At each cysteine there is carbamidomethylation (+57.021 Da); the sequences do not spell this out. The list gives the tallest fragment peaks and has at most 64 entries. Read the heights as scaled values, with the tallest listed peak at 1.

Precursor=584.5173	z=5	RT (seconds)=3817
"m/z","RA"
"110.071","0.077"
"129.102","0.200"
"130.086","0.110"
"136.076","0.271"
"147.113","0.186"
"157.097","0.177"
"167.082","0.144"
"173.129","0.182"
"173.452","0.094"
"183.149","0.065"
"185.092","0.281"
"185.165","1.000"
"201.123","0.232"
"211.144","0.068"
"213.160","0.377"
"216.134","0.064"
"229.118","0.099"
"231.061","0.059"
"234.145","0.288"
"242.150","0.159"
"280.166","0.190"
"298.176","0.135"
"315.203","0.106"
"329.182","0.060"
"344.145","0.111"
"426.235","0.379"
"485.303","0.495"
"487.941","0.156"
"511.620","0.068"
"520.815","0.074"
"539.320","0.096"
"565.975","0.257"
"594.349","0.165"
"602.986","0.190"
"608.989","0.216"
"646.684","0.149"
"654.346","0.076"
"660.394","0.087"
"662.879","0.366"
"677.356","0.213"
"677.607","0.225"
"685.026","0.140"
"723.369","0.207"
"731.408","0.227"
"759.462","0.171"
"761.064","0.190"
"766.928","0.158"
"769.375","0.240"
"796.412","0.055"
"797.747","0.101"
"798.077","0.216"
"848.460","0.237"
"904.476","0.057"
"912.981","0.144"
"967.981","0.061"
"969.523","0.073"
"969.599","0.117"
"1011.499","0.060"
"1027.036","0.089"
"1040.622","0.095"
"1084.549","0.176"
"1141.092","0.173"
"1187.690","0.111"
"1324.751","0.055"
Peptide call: IVPSLQLDDLEYAHHFGGVRPQVISK
Confidence: high, 99%
Modifications: none; Calculated monoisotopic mass: 2917.5450 Da; Precursor error: +1.7 ppm; Intensity explained: 70%; Cleavages seen: 14 of 25; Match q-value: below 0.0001; Protein match: malate dehydrogenase (quinone) (mqo, A0AA86ALZ3); Species: Sulfurospirillum multivorans; Measured neutral mass: 2917.550 Da; Residues whose order the peaks leave open: I1-V2, P3-Q6, G17-I24
What each peak is: 110.071 [H immonium]; 129.102 [y1-H2O+]; 130.086 [y1-NH3+]; 136.076 [Y immonium]; 147.113 [y1+]; 157.097 [internal GV]; 167.082 [internal PS-H2O]; 185.092 [internal PS]; 185.165 [a2+]; 213.160 [b2+]; 216.134 [y2-H2O+]; 229.118 [internal LD]; 231.061 [internal DD]; 234.145 [y2+]; 242.150 [internal LQ]; 329.182 [internal SLQ]; 344.145 [internal LDD]; 426.235 [internal PSLQ]; 487.941 [y13+++]; 511.620 [y14+++]; 520.815 [y10++]; 539.320 [internal PSLQL]; 565.975 [y15+++]; 594.349 [y11++]; 608.989 [y16+++]; 646.684 [y17+++]; 654.346 [internal PSLQLD]; 662.879 [y12++]; 685.026 [y18+++]; 723.369 [y19+++]; 731.408 [y13++]; 761.064 [y20+++]; 766.928 [y14++]; 848.460 [y15++]; 904.476 [y16-NH3++]; 912.981 [y16++]; 969.523 [y17++]; 1027.036 [y18++]; 1040.622 [y10+]; 1084.549 [y19++]; 1141.092 [y20++]; 1187.690 [y11+]; 1324.751 [y12+]
Probably co-isolated: LSPLVLIEASK [z=2] - 201.123 [b2+]; 298.176 [b3+]; 660.394 [y6+]; 759.462 [y7+]; 969.599 [y9+]

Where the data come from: Organisms in this study: Sulfurospirillum multivorans and Sulfurospirillum cavolei NBRC 109482. The peptides result from digestion with trypsin. Instrument: Orbitrap Fusion, HCD.